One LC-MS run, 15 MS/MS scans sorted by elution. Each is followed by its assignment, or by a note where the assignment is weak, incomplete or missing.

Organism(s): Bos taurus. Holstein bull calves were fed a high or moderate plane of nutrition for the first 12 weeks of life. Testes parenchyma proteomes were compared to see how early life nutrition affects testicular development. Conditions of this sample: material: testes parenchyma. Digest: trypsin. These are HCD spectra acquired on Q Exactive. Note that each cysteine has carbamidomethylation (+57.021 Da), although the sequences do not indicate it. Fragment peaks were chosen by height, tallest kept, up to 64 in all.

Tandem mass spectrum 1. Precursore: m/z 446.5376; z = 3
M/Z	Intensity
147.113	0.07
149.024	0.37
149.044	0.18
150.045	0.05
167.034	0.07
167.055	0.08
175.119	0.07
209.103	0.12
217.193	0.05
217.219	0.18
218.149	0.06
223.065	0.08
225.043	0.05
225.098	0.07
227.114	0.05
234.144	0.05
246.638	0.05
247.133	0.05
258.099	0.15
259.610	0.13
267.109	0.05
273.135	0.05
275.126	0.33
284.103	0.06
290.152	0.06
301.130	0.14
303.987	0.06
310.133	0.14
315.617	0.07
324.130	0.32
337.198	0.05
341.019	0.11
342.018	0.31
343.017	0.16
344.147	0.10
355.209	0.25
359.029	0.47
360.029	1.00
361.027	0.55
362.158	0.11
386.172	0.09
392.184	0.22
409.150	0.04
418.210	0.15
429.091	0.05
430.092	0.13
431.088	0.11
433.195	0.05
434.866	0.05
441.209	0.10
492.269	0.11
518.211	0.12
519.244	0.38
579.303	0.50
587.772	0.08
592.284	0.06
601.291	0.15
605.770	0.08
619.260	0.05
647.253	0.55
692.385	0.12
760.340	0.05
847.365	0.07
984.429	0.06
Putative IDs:
* YHSDFNRQDR, probability 90%
Elemental formula: C56H80N20O19 | Theoretical neutral mass: 1336.5909 Da | Explained intensity: 11%
Interpreted peaks: 175.119 y1 +R; 418.210 y3 +QD; 519.244 y8++; 587.772 y9++ +H; 392.184 y9+++; 301.130 b2 +YH; 273.135 a2

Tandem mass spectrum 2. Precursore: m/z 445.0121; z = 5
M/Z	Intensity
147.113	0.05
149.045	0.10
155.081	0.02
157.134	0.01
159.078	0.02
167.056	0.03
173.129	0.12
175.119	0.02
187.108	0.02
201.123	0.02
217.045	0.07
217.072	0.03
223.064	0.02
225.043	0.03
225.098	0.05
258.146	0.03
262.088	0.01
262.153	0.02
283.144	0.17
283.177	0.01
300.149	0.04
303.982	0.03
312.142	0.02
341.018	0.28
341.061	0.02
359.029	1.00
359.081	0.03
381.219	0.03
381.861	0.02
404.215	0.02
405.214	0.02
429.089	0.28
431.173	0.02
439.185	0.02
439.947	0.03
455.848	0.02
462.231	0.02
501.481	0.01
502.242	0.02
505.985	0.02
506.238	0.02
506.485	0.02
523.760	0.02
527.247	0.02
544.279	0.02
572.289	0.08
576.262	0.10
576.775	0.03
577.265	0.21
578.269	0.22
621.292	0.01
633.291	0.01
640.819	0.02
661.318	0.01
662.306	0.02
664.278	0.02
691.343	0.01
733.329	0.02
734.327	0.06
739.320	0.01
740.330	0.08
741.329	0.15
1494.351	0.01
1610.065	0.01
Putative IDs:
* SLCEQVSHHPPAAAHHAESR, probability 90%
Elemental formula: C92H141N33O30S | Theoretical neutral mass: 2220.0243 Da | Explained intensity: 10%
Interpreted peaks: 175.119 y1 +R; 262.153 y2 +S; 462.231 y4 +AE; 300.149 y5++ +H; 523.760 y10++; 572.289 y11++ +P; 381.861 y11+++; 640.819 y12++ +H; 502.242 y14+++ +SH; 201.123 b2 +SL; 173.129 a2

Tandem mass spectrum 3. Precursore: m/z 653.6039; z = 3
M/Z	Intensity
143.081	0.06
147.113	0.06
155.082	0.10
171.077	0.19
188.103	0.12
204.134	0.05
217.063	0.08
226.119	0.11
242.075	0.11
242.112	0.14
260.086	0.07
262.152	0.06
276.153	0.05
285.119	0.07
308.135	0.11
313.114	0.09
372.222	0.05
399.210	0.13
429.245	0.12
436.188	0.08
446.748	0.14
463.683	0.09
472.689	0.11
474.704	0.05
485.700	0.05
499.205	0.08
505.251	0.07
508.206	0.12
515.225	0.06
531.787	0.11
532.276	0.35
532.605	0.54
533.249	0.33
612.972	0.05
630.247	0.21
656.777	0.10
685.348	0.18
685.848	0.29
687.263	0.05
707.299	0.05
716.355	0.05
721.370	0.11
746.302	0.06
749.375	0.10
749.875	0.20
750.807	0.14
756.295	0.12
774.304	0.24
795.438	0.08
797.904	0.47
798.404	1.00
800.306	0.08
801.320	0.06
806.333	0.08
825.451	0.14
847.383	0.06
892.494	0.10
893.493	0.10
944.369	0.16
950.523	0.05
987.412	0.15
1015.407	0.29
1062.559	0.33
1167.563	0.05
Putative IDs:
* GDSAQSTGCDTYM[+15.9949]AVHSR, probability 90%
Elemental formula: C76H119N25O32S2 | Theoretical neutral mass: 1957.7894 Da | Explained intensity: 13%
Interpreted peaks: 262.152 y2 +SR; 399.210 y3 +H; 716.355 y6 +M[+15.9949]AV; 656.777 y11++; 707.299 y12++ +T; 750.807 y13++ +S; 260.086 b3 +GDS; 276.153 y5-H2O++; 806.333 y14-NH3++; 242.075 b3-H2O; 313.114 b4-H2O; 630.247 b7-NH3; 687.263 b8-NH3

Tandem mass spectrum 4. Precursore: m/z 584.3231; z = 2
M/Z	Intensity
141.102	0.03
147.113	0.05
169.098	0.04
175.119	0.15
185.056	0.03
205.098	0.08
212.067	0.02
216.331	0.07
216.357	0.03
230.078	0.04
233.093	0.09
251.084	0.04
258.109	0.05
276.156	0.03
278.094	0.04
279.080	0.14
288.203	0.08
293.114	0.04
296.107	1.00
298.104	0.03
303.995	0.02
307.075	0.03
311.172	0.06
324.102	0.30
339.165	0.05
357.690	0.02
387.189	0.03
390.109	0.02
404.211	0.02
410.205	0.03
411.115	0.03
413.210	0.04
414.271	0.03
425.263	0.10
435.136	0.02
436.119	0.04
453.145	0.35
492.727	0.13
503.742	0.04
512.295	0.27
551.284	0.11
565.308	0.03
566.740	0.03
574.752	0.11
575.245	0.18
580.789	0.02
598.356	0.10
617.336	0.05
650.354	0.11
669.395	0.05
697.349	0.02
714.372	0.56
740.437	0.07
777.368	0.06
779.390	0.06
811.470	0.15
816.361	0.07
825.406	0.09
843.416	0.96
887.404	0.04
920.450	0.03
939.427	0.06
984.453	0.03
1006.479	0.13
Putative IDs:
* EAGVAAAPSPAVK, probability 90%
Elemental formula: C51H86N14O17 | Theoretical neutral mass: 1166.6295 Da | Explained intensity: 9%
Interpreted peaks: 147.113 y1 +K; 414.271 y4 +PAV; 598.356 y6 +PS; 669.395 y7 +A; 740.437 y8 +A; 811.470 y9 +A; 258.109 b3 +EAG; 339.165 b4-H2O; 410.205 b5-H2O

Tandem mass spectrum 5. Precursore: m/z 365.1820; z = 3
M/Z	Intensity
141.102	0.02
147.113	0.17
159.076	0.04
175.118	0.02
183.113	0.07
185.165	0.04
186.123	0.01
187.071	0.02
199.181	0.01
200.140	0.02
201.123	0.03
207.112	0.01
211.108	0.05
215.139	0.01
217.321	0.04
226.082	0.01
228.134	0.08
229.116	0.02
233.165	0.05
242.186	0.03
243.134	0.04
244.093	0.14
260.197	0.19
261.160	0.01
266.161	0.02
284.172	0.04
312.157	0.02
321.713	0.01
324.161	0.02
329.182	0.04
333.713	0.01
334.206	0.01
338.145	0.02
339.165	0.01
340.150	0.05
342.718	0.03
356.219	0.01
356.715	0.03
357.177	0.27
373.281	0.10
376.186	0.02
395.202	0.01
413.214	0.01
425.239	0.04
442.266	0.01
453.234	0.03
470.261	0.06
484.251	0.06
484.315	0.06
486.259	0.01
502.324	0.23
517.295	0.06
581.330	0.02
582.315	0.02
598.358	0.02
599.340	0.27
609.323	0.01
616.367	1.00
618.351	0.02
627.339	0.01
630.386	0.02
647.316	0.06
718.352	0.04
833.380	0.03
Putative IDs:
* FLDAYAEHK, probability 90%
Elemental formula: C51H72N12O15 | Theoretical neutral mass: 1092.5240 Da | Explained intensity: 14%
Interpreted peaks: 147.113 y1 +K; 284.172 y2 +H; 413.214 y3 +E; 207.112 y3++; 484.251 y4 +A; 647.316 y5 +Y; 324.161 y5++; 718.352 y6 +A; 833.380 y7 +D; 261.160 b2 +FL; 376.186 b3 +D; 266.161 y2-H2O; 395.202 y3-H2O; 233.165 a2

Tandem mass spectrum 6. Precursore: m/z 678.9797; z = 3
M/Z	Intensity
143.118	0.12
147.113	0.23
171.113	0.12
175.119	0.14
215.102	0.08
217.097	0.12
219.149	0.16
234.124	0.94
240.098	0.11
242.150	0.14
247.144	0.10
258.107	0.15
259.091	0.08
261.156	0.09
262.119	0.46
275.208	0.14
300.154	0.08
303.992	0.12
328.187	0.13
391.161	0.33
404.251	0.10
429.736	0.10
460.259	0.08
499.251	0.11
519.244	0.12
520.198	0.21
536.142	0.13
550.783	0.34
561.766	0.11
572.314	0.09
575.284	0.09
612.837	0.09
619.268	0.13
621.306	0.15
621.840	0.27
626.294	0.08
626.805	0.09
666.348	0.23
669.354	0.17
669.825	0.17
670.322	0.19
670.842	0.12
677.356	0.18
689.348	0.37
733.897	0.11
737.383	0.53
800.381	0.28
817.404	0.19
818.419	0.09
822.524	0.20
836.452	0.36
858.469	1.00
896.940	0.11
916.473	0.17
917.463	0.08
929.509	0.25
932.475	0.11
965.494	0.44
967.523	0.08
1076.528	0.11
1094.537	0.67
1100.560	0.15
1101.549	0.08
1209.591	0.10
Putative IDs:
* VFENEENQEVQGIEENK, probability 90%
Elemental formula: C85H131N23O35 | Theoretical neutral mass: 2033.9178 Da | Explained intensity: 15%
Interpreted peaks: 147.113 y1 +K; 261.156 y2 +N; 519.244 y4 +EE; 689.348 y6 +GI; 817.404 y7 +Q; 916.473 y8 +V; 247.144 b2 +VF; 619.268 b5 +ENE; 800.381 y7-NH3; 219.149 a2
Probable second peptide in the scan: NFEEVAFDEKK, charge 2, m/z 678.33; its peaks: 262.119 b2; 275.208 y2; 391.161 b3; 404.251 y3; 666.348 y5; 737.383 y6; 836.452 y7; 965.494 y8; 1094.537 y9

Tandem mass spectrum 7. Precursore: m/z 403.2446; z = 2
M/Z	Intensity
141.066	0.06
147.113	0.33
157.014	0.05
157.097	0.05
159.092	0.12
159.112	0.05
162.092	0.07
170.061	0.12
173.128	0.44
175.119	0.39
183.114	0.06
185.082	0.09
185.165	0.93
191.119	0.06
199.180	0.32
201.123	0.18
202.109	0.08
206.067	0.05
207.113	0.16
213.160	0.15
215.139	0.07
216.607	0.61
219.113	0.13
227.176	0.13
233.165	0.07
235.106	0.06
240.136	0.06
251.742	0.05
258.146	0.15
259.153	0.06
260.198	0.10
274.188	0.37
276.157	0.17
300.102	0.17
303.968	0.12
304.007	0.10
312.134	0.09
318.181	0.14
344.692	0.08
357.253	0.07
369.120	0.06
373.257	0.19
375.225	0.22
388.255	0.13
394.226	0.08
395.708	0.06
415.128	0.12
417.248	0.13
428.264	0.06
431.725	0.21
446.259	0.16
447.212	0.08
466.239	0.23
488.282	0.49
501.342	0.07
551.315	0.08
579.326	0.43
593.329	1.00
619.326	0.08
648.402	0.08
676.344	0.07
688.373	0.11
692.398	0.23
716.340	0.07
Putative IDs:
* LVFAVEK, probability 99%
Elemental formula: C39H64N8O10 | Theoretical neutral mass: 804.4745 Da | Explained intensity: 33%
Interpreted peaks: 147.113 y1 +K; 276.157 y2 +E; 375.225 y3 +V; 446.259 y4 +A; 593.329 y5 +F; 692.398 y6 +V; 213.160 b2 +LV; 258.146 y2-H2O; 185.165 a2; 318.181 VFA internal; 417.248 VFAV internal

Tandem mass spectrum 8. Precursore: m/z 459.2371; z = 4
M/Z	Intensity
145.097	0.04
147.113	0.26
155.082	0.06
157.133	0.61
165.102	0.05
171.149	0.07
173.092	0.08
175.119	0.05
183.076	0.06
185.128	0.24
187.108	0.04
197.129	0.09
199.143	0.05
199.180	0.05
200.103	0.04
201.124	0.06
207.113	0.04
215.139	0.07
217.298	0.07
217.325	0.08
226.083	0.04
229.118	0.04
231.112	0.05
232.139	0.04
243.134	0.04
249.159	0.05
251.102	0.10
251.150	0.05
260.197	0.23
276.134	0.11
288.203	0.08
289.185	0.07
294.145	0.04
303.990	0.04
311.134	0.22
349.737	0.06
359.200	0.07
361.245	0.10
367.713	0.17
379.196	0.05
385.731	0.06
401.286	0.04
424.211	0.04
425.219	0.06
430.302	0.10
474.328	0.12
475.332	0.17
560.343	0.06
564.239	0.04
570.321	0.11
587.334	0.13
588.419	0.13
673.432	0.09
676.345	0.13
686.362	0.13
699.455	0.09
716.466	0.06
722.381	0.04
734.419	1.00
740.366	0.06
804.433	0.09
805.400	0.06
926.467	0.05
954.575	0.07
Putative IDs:
* IDYAPEFHQRPGYLK, probability 90%
Elemental formula: C86H124N22O23 | Theoretical neutral mass: 1832.9210 Da | Explained intensity: 11%
Interpreted peaks: 147.113 y1 +K; 260.197 y2 +L; 686.362 y11++; 229.118 b2 +ID; 201.124 a2

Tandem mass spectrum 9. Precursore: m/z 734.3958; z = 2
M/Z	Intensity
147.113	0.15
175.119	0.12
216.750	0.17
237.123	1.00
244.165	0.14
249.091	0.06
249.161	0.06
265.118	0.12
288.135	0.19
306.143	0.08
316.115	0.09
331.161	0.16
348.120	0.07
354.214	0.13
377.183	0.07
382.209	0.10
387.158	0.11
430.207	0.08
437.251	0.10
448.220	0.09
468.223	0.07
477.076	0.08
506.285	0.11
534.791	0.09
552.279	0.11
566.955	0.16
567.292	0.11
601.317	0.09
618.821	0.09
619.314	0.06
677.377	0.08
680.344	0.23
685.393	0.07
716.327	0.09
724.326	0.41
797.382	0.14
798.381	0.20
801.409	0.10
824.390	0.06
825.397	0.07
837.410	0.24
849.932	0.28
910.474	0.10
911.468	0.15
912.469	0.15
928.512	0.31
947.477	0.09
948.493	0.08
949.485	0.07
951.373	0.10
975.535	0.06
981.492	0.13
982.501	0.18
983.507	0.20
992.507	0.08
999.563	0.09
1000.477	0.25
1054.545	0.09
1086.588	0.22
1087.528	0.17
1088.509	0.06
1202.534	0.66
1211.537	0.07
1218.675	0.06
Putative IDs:
* GGPGLSAPSLVEQQK, probability 90%
Elemental formula: C63H106N18O22 | Theoretical neutral mass: 1466.7729 Da | Explained intensity: 16%
Interpreted peaks: 147.113 y1 +K; 928.512 y8; 999.563 y9 +A; 1086.588 y10 +S; 677.377 y13++ +PGL; 382.209 b5; 911.468 y8-NH3; 534.791 y10-H2O++; 619.314 b8-H2O; 354.214 a5; 912.469 y8-NH3 iso1
Probable second peptide in the scan: TYDSYLGDDYVR, charge 2, m/z 733.83; its peaks: 175.119 y1; 265.118 b2; 437.251 y3; 552.279 y4; 724.326 y6; 837.410 y7; 1000.477 y8; 1202.534 y10

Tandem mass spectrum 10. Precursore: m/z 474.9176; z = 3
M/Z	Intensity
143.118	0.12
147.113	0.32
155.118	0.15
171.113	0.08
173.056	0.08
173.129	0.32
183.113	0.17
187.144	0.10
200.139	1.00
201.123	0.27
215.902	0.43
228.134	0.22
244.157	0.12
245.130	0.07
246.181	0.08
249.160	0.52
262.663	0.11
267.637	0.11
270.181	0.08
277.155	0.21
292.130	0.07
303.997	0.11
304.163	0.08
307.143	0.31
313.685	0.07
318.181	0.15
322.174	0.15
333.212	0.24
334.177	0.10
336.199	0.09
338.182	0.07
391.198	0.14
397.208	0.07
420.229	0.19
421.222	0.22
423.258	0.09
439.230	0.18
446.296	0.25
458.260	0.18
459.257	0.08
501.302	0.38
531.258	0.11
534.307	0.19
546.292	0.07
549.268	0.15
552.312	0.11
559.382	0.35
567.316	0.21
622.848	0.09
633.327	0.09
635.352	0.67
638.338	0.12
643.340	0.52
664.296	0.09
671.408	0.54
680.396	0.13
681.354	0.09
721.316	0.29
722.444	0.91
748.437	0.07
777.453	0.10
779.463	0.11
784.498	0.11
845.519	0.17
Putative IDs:
* FPGELHVPLEER, probability 90%
Elemental formula: C65H99N17O19 | Theoretical neutral mass: 1421.7303 Da | Explained intensity: 9%
Interpreted peaks: 304.163 y2 +ER; 546.292 y4 +LE; 643.340 y5 +P; 322.174 y5++; 638.338 y11++; 245.130 b2 +FP; 439.230 b8++
Probable second peptide in the scan: SLHTLFGDELCK, charge 3, m/z 473.90; its peaks: 147.113 y1; 201.123 b2; 307.143 y2; 338.182 b3; 420.229 y3; 549.268 y4; 552.312 b5; 664.296 y5; 721.316 y6

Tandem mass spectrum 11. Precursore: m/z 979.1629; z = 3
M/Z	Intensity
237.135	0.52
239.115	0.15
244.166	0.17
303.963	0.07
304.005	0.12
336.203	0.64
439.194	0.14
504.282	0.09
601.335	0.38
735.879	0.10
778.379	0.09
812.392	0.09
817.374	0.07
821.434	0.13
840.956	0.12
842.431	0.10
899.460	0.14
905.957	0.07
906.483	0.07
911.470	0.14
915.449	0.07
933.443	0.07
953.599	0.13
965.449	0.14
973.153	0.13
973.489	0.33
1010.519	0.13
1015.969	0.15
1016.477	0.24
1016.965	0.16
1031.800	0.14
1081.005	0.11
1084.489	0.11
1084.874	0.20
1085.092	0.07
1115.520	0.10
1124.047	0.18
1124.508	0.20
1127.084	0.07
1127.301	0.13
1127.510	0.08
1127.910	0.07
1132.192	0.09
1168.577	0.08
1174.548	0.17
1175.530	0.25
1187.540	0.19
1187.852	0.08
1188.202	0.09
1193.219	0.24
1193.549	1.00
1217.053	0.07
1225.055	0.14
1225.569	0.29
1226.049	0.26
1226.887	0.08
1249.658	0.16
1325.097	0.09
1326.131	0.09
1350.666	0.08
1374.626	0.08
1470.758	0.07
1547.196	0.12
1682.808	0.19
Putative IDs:
* HTEAPLYVVDKPVLEESEGPGSPPPYK, probability 90%
Elemental formula: C134H203N31O43 | Theoretical neutral mass: 2934.4651 Da | Explained intensity: 21%
Interpreted peaks: 504.282 y4; 601.335 y5 +P; 842.431 y8 +PGS; 899.460 y9 +G; 1115.520 y11 +SE; 1682.808 y16; 905.957 y17++ +K; 239.115 b2 +HT; 439.194 b4 +EA; 812.392 b7 +PLY; 911.470 b8 +V; 1010.519 b9 +V; 973.153 precursor-H2O+++; 973.489 precursor-NH3+++

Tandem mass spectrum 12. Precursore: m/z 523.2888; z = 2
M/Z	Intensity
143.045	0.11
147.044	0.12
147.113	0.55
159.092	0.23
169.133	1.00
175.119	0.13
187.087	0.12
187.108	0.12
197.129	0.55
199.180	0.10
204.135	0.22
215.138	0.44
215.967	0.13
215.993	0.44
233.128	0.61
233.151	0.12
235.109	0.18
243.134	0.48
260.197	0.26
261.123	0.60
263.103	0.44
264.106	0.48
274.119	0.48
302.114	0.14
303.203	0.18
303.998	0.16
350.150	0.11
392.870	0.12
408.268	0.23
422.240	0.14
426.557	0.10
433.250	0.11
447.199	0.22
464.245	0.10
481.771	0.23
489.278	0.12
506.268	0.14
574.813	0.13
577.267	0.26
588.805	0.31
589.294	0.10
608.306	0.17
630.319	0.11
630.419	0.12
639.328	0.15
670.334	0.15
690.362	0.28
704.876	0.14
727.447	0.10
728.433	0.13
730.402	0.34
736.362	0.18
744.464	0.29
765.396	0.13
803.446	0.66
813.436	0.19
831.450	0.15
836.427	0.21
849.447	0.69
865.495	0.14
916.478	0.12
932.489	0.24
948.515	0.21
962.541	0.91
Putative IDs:
* IELLECIR, probability 90%
Elemental formula: C45H80N12O14S | Theoretical neutral mass: 1044.5638 Da | Explained intensity: 13%
Interpreted peaks: 175.119 y1 +R; 690.362 y5; 803.446 y6 +L; 932.489 y7 +E; 243.134 b2 +IE; 215.138 a2

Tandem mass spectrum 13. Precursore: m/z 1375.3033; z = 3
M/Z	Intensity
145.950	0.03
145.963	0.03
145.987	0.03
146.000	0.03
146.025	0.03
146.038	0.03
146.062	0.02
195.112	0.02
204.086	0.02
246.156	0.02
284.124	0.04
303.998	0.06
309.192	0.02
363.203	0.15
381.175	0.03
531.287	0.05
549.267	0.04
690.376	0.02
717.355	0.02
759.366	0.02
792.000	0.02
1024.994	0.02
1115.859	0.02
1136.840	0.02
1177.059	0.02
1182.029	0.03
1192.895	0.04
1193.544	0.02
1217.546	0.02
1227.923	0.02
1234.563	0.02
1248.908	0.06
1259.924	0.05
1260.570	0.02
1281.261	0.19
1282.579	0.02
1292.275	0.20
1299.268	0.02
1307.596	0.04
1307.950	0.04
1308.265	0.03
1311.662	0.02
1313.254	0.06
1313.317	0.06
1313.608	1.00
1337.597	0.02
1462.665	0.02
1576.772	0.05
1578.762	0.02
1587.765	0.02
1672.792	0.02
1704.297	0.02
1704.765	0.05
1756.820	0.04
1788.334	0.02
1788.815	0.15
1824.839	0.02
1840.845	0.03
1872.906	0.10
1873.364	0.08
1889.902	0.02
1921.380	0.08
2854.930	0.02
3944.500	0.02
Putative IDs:
* DAPPPAPAPQTASPTEEDRM[+15.9949]PPYDEQTQAFINAAQEAR, probability 60%
Interpreted peaks: 246.156 y2 +AR; 759.366 y7; 1576.772 y14; 1024.994 y18++; 1704.297 y30++; 1788.334 y32++ +PA; 284.124 b3 +DAP; 381.175 b4 +P; 549.267 b6 +PA; 717.355 b8 +PA

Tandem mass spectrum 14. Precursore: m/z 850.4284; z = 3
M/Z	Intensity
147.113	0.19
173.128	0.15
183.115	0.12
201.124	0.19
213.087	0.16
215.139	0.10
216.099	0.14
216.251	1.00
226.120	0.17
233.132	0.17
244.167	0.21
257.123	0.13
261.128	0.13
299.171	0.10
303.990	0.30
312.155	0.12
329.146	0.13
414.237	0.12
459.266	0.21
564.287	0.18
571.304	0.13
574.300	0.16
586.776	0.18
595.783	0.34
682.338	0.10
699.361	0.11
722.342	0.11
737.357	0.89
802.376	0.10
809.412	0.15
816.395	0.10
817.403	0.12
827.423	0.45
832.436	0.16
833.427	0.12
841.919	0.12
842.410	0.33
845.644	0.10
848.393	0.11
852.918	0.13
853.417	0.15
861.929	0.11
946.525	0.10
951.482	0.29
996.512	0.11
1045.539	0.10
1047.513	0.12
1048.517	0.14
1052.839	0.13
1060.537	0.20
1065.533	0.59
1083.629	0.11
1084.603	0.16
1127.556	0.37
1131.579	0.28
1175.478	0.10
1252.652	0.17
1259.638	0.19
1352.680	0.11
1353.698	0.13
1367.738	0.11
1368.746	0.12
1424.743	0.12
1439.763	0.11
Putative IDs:
* VTELQQQPLCTSVNTIYDNAVR, probability 90%
Elemental formula: C108H177N31O38S | Theoretical neutral mass: 2548.2592 Da | Explained intensity: 40%
Interpreted peaks: 459.266 y4; 574.300 y5 +D; 737.357 y6 +Y; 951.482 y8 +TI; 1065.533 y9 +N; 1352.680 y12 +TSV; 861.929 y15++ +PLC; 817.403 y21+++; 201.124 b2 +VT; 571.304 b5 +ELQ; 699.361 b6 +Q; 827.423 b7 +Q; 832.436 y7-H2O; 833.427 y7-NH3; 1047.513 y9-H2O; 1048.517 y9-NH3; 852.918 y15-H2O++; 853.417 y15-NH3++; 183.115 b2-H2O; 312.155 b3-H2O; 682.338 b6-NH3; 809.412 b7-H2O; 173.128 a2
Probable second peptide in the scan: VDNIQAGELTEGIWR, charge 2, m/z 850.93; its peaks: 329.146 b3; 1060.537 y9; 1131.579 y10; 1259.638 y11

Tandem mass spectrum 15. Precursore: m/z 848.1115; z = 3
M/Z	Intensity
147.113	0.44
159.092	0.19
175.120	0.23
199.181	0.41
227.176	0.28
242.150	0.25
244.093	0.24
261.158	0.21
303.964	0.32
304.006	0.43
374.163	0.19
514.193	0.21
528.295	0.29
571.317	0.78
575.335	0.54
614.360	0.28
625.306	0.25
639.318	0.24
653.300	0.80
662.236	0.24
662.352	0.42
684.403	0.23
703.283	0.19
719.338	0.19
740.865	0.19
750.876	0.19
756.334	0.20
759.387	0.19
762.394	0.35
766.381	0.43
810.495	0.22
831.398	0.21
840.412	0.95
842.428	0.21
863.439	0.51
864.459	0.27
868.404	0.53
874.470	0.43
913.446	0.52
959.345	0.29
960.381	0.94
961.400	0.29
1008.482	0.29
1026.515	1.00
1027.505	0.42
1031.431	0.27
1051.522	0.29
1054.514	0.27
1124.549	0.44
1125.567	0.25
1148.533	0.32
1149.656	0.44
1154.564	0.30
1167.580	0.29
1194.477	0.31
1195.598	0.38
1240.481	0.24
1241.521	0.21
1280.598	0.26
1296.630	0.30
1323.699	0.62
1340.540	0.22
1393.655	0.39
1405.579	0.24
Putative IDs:
* INEDIGHGDLSELPELHALTAGLK, probability 60%
Interpreted peaks: 147.113 y1 +K; 810.495 y8; 1149.656 y11 +PEL; 575.335 y11++; 1280.598 b12; 1393.655 b13 +L; 1027.505 b19++; 842.428 precursor-NH3+++